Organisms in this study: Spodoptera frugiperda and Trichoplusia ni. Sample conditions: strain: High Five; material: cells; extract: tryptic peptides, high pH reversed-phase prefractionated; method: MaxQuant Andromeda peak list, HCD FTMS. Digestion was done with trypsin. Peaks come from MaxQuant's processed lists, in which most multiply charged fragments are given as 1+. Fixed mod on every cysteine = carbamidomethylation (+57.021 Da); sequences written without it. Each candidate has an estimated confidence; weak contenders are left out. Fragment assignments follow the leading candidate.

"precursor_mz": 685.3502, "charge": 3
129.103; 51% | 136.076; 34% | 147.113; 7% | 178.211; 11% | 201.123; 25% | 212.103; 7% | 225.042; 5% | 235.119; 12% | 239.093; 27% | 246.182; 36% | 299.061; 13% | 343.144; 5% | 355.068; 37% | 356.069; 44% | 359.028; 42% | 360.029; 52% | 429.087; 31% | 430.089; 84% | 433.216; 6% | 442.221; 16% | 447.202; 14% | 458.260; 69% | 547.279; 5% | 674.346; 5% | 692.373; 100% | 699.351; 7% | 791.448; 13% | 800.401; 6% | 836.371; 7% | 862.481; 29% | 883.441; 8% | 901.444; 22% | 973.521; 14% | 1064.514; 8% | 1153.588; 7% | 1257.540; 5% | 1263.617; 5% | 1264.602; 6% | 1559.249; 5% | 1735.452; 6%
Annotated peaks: y1-18 (129.103), immonium Y (136.076), y1 (147.113), a2 (201.123), internal PN (212.103), internal PH (235.119), y2 (246.182), internal PNM (343.144), b8-18^2+ (442.221), internal PHPD (447.202), y4 (458.260), y6 (692.373), b6 (699.351), y7 (791.448), b7 (800.401), y8 (862.481), b8-18 (883.441), b8 (901.444), y9-17 (973.521), b9 (1064.514), y10 (1153.588), b11 (1263.617)
Putative IDs:
  DLKPNMTTYQAVPHPDVK (99%)
PTMs: none | Precursor error: -0.7 ppm | Bond coverage: 10 of 17 | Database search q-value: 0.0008 | Measured neutral mass: 2053.029 Da | Residues the ladder does not order: D1-M6, P13-H14, P15-D16